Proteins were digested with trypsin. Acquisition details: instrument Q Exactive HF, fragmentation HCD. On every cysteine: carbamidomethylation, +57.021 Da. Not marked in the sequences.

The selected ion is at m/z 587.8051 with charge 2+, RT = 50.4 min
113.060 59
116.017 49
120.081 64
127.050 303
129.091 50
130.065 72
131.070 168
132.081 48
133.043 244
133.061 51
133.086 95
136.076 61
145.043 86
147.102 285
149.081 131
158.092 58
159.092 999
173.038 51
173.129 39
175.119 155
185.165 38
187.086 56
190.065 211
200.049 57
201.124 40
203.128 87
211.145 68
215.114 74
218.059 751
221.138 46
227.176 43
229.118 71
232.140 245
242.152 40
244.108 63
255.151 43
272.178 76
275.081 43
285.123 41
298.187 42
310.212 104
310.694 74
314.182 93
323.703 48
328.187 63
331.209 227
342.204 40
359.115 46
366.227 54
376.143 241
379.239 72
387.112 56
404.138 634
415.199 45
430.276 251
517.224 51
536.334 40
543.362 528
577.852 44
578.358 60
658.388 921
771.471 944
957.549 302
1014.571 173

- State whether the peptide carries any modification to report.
  No modifications to list.

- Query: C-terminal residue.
  R, arginine.

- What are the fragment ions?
  175.119 y(1) +R | 232.140 y(2) +G | 331.209 y(3) +V | 430.276 y(4) +V | 543.362 y(5) +L | 658.388 y(6) +D | 771.471 y(7) +L | 957.549 y(8) +W | 1014.571 y(9) +G | 218.059 b(2) +CG | 404.138 b(3) +W | 517.224 b(4) +L | 158.092 y(1)-NH3 | 215.114 y(2)-NH3 | 314.182 y(3)-NH3 | 200.049 b(2)-H2O | 133.043 a(1) | 190.065 a(2) | 376.143 a(3) | 201.124 internal LD-CO | 229.118 internal LD | 244.108 internal GW | 328.187 internal DLV | 342.204 internal LDL | 415.199 internal WLD | 159.092 imm(W)

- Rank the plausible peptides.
  CGWLDLVVGR
Certainty: very high, 99%

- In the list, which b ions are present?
  b2, b3 and b4.